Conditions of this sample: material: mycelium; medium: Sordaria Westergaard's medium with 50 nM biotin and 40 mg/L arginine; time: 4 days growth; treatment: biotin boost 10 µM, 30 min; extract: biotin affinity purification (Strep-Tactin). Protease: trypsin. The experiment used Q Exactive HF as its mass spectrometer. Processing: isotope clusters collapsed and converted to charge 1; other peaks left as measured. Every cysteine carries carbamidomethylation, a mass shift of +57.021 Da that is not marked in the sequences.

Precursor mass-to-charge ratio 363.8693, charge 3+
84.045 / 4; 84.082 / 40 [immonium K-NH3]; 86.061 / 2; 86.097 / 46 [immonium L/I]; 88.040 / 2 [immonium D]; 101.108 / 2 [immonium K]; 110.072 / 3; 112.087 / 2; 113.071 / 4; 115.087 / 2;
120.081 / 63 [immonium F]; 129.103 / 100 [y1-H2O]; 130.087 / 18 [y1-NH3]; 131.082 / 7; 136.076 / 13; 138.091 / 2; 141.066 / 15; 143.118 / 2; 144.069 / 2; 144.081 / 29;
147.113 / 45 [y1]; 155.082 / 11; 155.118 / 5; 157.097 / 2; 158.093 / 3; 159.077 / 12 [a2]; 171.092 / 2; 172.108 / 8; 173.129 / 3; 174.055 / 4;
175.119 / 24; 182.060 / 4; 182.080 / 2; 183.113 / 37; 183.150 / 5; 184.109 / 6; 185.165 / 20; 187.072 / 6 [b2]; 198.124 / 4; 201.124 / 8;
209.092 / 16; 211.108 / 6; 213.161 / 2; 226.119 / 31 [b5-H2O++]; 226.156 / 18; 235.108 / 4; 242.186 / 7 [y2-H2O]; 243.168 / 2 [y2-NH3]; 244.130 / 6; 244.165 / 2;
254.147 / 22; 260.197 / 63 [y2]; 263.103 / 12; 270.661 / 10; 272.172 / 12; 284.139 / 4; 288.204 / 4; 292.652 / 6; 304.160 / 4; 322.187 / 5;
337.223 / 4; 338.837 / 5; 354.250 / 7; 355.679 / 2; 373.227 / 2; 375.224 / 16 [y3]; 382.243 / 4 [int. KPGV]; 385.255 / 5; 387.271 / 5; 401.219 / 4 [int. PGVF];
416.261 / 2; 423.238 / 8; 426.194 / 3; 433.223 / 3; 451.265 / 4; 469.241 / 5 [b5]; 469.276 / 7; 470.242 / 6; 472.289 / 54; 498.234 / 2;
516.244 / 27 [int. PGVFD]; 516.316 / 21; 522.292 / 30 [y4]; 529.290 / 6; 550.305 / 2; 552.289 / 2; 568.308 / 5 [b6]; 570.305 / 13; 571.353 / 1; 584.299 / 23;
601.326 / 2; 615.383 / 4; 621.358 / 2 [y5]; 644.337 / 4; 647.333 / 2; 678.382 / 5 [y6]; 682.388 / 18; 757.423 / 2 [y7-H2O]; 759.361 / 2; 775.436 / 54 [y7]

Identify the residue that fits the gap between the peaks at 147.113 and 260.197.
The peaks are 113.084 apart, matching leucine or isoleucine (L/I) with residue mass 113.084.

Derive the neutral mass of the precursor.
Multiplying (m/z − 1.00728) by 3 gives a neutral mass of 1088.586 Da.

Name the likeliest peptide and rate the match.
ADKPGVFDLK
Confidence: 99%

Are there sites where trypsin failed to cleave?
There are none.